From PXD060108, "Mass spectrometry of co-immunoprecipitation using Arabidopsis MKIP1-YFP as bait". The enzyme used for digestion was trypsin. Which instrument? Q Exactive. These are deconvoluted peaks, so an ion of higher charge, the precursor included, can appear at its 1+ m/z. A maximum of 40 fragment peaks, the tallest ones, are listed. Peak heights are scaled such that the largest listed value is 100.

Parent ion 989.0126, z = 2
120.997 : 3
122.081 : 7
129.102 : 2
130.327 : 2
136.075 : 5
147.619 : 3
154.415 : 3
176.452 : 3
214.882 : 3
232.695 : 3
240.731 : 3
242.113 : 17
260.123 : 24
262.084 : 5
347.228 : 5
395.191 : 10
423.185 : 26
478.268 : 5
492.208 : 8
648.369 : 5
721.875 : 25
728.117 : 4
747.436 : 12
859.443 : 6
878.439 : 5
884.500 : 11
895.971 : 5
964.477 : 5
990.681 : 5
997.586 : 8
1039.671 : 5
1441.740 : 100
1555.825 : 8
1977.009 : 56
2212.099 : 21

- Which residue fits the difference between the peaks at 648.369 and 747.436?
  Here the gap is 99.067, a match for valine (V) with its residue mass of 99.068.

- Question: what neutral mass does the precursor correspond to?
  1976.011 Da, where the mass equals 2 times (m/z − 1.00728).

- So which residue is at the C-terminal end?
  K, that is, lysine.

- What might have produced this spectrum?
  TSAYISQNDLHVGIMTVK [firm]

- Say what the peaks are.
  347.228 y3; 478.268 y4; 648.369 y6; 747.436 y7; 884.500 y8; 997.586 y9; 1441.740 y13; 859.443 y15++; 260.123 b3; 423.185 b4; 129.102 y1-H2O; 242.113 b3-H2O; 395.191 a4; 1977.009 precursor; 136.075 Y immonium

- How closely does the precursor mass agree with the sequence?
  Since the calculated m/z is 989.0091, the error works out to +3.5 ppm.

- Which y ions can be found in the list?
  y3, y4, y6, y7, y8, y9, y13 and y15.

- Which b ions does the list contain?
  b3 and b4.

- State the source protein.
  ABC transporter G family member 35 (ABCG35, Q7PC86), residues 244 to 261; it is shared, with other genes numbering 5.